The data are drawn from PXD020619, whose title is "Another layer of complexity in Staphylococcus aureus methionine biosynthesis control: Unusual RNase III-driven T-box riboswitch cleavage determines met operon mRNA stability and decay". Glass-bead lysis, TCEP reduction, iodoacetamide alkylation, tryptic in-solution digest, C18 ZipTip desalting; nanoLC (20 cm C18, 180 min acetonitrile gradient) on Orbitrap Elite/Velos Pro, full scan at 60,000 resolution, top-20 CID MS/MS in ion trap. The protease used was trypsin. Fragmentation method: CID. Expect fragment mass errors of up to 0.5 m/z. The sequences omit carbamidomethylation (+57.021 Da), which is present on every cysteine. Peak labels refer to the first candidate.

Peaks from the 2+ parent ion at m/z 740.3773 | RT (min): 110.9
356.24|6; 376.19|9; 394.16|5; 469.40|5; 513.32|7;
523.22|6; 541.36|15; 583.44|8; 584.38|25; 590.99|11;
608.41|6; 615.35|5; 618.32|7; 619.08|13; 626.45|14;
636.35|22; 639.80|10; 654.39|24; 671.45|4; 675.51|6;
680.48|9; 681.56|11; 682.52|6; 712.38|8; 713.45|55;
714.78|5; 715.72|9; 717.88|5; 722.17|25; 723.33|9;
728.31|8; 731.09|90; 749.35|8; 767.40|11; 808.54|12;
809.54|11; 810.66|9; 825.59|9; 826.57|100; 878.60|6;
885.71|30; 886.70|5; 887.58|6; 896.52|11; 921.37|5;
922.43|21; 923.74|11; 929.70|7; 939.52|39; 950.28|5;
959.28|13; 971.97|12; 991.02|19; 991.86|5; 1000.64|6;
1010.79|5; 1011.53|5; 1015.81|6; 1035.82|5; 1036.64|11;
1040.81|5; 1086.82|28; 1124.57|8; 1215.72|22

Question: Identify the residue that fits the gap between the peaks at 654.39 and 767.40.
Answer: Here the gap is 113.01, a match for leucine or isoleucine (L/I) with its residue mass of 113.08.

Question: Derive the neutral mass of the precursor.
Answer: Neutral mass = 2 × (m/z − 1.00728) = 1478.740 Da.

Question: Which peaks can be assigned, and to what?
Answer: y3 +NSK(+8.01) (356.24), y4 +L (469.40), y5 +D (584.38), y6 +E (713.45), y7 +L (826.57), y8 +I (939.52), y10 +EF (1215.72), y10++ (608.41), b3 +YTE (394.16), b4 +F (541.36), b5 +I (654.39), b6 +L (767.40), b7 +E (896.52), b8 +D (1011.53), b9 +L (1124.57), y7-H2O (808.54), b3-H2O (376.19), b4-H2O (523.22), b5-H2O (636.35), b7-H2O (878.60), a4 (513.32), a5 (626.45), prec-H2O++ (731.09)

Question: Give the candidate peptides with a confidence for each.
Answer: YTEFILEDLNSK(+8.01) 99%

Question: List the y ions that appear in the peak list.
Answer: y3, y4, y5, y6, y7, y8 and y10.

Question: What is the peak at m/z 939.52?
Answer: Peak at m/z 939.52, assigned y8: the last 8 residues (ILEDLNSK), charge 1+.

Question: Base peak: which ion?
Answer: That's y7 at m/z 826.57, in other words the last 7 residues (LEDLNSK), charge 1+.